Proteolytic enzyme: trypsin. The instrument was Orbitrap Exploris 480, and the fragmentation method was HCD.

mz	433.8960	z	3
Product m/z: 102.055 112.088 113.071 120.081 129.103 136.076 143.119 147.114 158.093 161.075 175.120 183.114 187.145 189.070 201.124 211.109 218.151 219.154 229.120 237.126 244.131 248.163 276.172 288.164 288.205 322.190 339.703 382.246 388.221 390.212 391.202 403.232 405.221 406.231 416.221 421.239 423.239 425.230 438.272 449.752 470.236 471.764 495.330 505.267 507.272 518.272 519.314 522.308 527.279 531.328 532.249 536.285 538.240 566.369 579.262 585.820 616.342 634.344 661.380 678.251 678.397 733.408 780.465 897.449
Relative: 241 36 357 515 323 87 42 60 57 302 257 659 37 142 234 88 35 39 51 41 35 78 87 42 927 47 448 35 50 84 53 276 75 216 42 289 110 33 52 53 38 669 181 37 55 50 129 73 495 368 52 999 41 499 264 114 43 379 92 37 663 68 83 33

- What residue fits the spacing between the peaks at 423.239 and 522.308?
  Measured gap 99.069 versus residue mass 99.068: a match to valine (V).

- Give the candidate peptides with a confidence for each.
  EVETYRVTFR, probability 0.99

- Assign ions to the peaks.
  a1 at 102.055, imm(R-17) at 112.088, imm(F) at 120.081, imm(Y) at 136.076, y1-17 at 158.093, y1 at 175.120, a2 at 201.124, b2-18 at 211.109, b2 at 229.120, y2 at 322.190, y5^2 at 339.703, y3-18 at 405.221, y6^2 at 421.239, y3 at 423.239, y7^2 at 471.764, y4 at 522.308, y8-18^2 at 527.279, y8^2 at 536.285, y9^2 at 585.820, y5-17 at 661.380
Likely co-fragmented peptide: KPVGLAVDLGTTK/3 at m/z 433.60, with y1 at 147.114, y2 at 248.163, b4 at 382.246, y4 at 406.231, b5 at 495.330, y5 at 519.314, b6 at 566.369, y6 at 634.344, y7 at 733.408, b8 at 780.465